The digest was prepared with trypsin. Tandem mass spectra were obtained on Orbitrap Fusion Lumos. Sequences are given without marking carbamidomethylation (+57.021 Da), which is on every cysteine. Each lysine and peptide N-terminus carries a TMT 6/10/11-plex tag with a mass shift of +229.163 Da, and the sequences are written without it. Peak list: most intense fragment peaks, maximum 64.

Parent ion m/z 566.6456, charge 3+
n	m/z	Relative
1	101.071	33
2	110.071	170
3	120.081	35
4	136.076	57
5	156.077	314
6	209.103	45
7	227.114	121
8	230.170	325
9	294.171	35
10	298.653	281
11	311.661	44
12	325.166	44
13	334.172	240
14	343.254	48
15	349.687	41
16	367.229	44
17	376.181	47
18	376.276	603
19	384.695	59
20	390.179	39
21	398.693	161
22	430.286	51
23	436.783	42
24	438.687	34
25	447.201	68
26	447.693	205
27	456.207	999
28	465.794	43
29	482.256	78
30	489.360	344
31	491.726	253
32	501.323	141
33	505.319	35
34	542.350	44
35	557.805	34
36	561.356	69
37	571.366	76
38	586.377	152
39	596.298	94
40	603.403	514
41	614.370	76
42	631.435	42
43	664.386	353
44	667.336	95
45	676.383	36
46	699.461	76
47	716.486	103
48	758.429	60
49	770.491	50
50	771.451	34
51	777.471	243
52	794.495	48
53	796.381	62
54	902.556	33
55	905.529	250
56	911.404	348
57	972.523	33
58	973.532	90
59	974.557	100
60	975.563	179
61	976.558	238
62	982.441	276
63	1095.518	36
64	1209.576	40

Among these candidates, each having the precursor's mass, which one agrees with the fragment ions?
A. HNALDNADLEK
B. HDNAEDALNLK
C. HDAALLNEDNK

B; HDNAEDALNLK.

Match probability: 99%
Peak identities:
376.276	y1
489.360	y2
603.403	y3
716.486	y4
902.556	y6
367.229	b1
482.256	b2
596.298	b3
298.653	b3 2+
667.336	b4
334.172	b4 2+
796.381	b5
398.693	b5 2+
911.404	b6
456.207	b6 2+
982.441	b7
491.726	b7 2+
1095.518	b8
1209.576	b9
586.377	y3-NH3
699.461	y4-NH3
770.491	y5-NH3
325.166	b4-H2O 2+
390.179	b5-NH3 2+
447.201	b6-H2O 2+
447.693	b6-NH3 2+
110.071	H immonium
230.170	intact tag